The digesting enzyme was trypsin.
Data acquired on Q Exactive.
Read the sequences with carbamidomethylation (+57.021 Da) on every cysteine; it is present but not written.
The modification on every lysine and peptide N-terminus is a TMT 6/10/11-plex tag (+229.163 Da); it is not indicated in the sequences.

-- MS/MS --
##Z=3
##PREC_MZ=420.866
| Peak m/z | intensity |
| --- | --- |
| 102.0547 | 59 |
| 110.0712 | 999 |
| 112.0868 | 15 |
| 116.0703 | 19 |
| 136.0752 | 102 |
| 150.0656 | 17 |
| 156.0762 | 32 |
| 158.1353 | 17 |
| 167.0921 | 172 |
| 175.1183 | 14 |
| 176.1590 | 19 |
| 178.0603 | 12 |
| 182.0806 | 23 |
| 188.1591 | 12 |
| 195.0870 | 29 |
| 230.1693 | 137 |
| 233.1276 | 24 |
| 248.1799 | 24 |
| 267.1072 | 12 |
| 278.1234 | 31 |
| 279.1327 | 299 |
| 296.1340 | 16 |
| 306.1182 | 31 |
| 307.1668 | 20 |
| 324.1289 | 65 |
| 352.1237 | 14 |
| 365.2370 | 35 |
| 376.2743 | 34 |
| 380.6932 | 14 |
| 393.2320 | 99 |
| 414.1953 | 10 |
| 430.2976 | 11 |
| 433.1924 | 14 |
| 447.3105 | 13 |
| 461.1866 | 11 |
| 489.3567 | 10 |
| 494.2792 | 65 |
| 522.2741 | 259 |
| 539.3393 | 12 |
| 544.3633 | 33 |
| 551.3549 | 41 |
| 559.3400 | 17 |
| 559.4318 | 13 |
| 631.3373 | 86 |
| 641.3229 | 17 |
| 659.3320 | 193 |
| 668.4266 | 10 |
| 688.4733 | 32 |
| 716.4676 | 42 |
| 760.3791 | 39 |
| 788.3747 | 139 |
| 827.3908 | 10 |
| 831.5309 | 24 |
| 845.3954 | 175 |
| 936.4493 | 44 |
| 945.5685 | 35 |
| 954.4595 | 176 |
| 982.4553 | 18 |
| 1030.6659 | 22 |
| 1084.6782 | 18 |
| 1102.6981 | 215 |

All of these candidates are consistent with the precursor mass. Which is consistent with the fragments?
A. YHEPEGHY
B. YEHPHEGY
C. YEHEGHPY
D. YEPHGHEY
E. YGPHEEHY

Answer: C
Tally of matched b and y ions: 3 for A, 4 for B, 8 for C, 3 for D and 2 for E.

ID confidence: 99%
Fragment assignments:
E immonium	102.0547
H immonium	110.0712
Y immonium	136.0752
internal GH-CO	167.0921
y1	182.0806
internal GH	195.0870
tag ion	230.1693
internal EH	267.1072
y2	279.1327
internal HEG-H2O	306.1182
internal HEG	324.1289
a1	365.2370
b1	393.2320
b5-H2O++	414.1953
internal HEGH	461.1866
a2	494.2792
b2	522.2741
a3	631.3373
b3-H2O	641.3229
b3	659.3320
a4	760.3791
b4	788.3747
b5-H2O	827.3908
b5	845.3954
a6	954.4595
b6	982.4553